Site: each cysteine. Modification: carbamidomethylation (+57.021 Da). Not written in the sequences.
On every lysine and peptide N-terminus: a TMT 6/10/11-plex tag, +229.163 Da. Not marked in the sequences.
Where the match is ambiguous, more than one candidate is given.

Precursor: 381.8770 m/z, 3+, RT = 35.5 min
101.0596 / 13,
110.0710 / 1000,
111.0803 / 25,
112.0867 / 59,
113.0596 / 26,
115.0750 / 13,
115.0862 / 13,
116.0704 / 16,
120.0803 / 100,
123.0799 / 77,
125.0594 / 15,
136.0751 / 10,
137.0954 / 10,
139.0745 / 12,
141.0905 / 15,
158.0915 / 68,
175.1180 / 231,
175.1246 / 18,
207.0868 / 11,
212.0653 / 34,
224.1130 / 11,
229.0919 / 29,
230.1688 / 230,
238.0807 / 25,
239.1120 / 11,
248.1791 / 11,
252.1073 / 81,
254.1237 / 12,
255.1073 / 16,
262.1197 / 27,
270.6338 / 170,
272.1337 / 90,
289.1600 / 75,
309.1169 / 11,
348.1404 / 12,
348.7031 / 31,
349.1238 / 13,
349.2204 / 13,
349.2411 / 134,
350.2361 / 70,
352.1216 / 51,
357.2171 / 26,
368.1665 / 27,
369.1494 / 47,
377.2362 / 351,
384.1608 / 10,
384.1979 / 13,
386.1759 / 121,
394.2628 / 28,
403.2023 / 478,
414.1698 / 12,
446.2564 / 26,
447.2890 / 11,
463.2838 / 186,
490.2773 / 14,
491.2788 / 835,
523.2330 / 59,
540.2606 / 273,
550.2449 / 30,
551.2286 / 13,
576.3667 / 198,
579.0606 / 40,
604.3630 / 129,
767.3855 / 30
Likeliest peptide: FNIHNNR [99%]
PTMs: only the fixed ones
Formula: C47[13C]4H79N16[15N]O13
Precursor mass error: -4.9 ppm
Intensity explained: 85%
Cleavages seen: 6 of 6
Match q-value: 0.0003
Species: Mus musculus
Peak assignments:
101.0596 / 13 (?),
110.0710 / 1000 (imm H),
111.0803 / 25 (?),
112.0867 / 59 (imm R-NH3),
113.0596 / 26 (?),
115.0750 / 13 (?),
115.0862 / 13 (?),
116.0704 / 16 (?),
120.0803 / 100 (imm F),
123.0799 / 77 (?),
125.0594 / 15 (?),
136.0751 / 10 (?),
137.0954 / 10 (?),
139.0745 / 12 (?),
141.0905 / 15 (?),
158.0915 / 68 (y1-NH3),
175.1180 / 231 (y1),
175.1246 / 18 (?),
207.0868 / 11 (?),
212.0653 / 34 (?),
224.1130 / 11 (int. HN-CO),
229.0919 / 29 (int. NN),
230.1688 / 230 (cleaved tag),
238.0807 / 25 (?),
239.1120 / 11 (?),
248.1791 / 11 (?),
252.1073 / 81 (int. HN),
254.1237 / 12 (?),
255.1073 / 16 (?),
262.1197 / 27 (y4-NH3^2+),
270.6338 / 170 (y4^2+),
272.1337 / 90 (y2-NH3),
289.1600 / 75 (y2),
309.1169 / 11 (?),
348.1404 / 12 (?),
348.7031 / 31 (?),
349.1238 / 13 (?),
349.2204 / 13 (?),
349.2411 / 134 (a1),
350.2361 / 70 (?),
352.1216 / 51 (?),
357.2171 / 26 (?),
368.1665 / 27 (?),
369.1494 / 47 (?),
377.2362 / 351 (b1),
384.1608 / 10 (?),
384.1979 / 13 (y6^2+),
386.1759 / 121 (y3-NH3),
394.2628 / 28 (?),
403.2023 / 478 (y3),
414.1698 / 12 (?),
446.2564 / 26 (?),
447.2890 / 11 (?),
463.2838 / 186 (a2),
490.2773 / 14 (?),
491.2788 / 835 (b2),
523.2330 / 59 (y4-NH3),
540.2606 / 273 (y4),
550.2449 / 30 (?),
551.2286 / 13 (?),
576.3667 / 198 (a3),
579.0606 / 40 (?),
604.3630 / 129 (b3),
767.3855 / 30 (y6)

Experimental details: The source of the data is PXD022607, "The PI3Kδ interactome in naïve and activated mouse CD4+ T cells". Derived from Mus musculus. Experimental condition: material: CD4+ T cell blasts; extract: streptavidin affinity purification; mixed: p110δ-AviTag vs control pull-down, unstimulated vs TCR-stimulated. Enzyme used for proteolysis: trypsin. How were the spectra acquired? On Q Exactive Plus, using HCD.